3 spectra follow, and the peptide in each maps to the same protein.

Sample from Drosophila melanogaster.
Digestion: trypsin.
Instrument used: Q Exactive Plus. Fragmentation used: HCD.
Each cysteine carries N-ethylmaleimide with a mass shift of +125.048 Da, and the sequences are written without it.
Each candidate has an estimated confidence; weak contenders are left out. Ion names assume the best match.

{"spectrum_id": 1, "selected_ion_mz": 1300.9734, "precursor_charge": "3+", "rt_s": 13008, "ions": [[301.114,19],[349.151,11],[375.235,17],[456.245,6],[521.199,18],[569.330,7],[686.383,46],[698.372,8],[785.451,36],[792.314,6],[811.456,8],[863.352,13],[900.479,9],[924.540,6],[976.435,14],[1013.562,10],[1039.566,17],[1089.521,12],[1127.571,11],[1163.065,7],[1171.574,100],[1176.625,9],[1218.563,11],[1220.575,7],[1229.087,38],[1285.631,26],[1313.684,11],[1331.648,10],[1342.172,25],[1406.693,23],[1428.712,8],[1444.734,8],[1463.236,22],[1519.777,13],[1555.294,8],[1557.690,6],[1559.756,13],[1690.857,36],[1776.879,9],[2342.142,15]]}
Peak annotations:
int. QGD: 301.114
b3: 349.151
y3: 375.235
int. PSSAL: 456.245
b5: 521.199
int. PSSALL: 569.330
y6: 686.383
y7: 785.451
b8: 792.314
b9: 863.352
y8: 900.479
b10: 976.435
y9: 1013.562
b11: 1089.521
y20-NH3++: 1163.065
y20++: 1171.574
y10: 1176.625
b12: 1218.563
y21-NH3++: 1220.575
y21++: 1229.087
y22++: 1285.631
y11: 1313.684
b13: 1331.648
y23++: 1342.172
y24++: 1406.693
y12: 1428.712
b14: 1444.734
y25++: 1463.236
y26++: 1519.777
y27++: 1555.294
b15: 1559.756
y30++: 1690.857
y32++: 1776.879
y20: 2342.142
Best candidate: GYQGDPSSALLELLDPEQNANFLDHYLDVPVDLSR
Confidence in the match: 99%

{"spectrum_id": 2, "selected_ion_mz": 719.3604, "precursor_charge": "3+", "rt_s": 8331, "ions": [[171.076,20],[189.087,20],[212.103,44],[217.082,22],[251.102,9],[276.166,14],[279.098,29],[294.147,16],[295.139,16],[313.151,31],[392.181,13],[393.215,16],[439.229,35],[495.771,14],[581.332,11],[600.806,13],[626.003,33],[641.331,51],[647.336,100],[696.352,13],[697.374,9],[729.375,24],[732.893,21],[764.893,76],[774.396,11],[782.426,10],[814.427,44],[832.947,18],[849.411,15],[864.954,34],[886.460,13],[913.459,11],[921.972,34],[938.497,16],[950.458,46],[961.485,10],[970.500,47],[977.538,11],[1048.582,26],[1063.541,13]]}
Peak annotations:
a2: 189.087
int. PN: 212.103
b2: 217.082
y2: 294.147
int. PNT-H2O: 295.139
int. PNT: 313.151
y3: 393.215
y11++: 600.806
y19+++: 647.336
y14-CH4SO++: 697.374
y14++: 729.375
y15-CH4SO++: 732.893
y15++: 764.893
y16-CH4SO++: 782.426
y16++: 814.427
y17-CH4SO++: 832.947
y8: 849.411
y17++: 864.954
y9-CH4SO: 886.460
y18-NH3++: 913.459
y18++: 921.972
y19-CH4SO++: 938.497
y9: 950.458
y19-H2O++: 961.485
y19++: 970.500
y10: 1063.541
Best candidate: TDPNTVAGSLHITGNLGDVM(ox)K
Confidence in the match: 99%

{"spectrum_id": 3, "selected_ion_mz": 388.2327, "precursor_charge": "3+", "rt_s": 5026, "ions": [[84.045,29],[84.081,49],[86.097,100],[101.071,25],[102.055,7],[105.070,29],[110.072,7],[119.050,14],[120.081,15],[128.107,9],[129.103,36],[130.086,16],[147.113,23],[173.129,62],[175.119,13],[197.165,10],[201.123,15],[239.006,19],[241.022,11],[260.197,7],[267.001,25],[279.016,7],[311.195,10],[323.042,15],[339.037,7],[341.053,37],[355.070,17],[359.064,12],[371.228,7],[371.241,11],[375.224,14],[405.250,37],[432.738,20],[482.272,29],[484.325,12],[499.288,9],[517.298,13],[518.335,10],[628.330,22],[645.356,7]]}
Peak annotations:
E-H2O immonium: 84.045
K-NH3 immonium: 84.081
L/I immonium: 86.097
Q immonium: 101.071
E immonium: 102.055
y1-H2O: 129.103
y1-NH3: 130.086
y1: 147.113
y2: 260.197
y3-NH3: 371.228
b3: 405.250
y4-H2O: 499.288
y4: 517.298
b4: 518.335
y5-NH3: 628.330
y5: 645.356
Best candidate: KYILQEQLK
Confidence in the match: 99%

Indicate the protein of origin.
Lon protease homolog, mitochondrial (Lon, Q7KUT2).

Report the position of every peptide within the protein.
KYILQEQLK (434-442), GYQGDPSSALLELLDPEQNANFLDHYLDVPVDLSR (639-673), TDPNTVAGSLHITGNLGDVMK (834-854).

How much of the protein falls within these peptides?
Sequence coverage is 6% (65 of 1024 residues).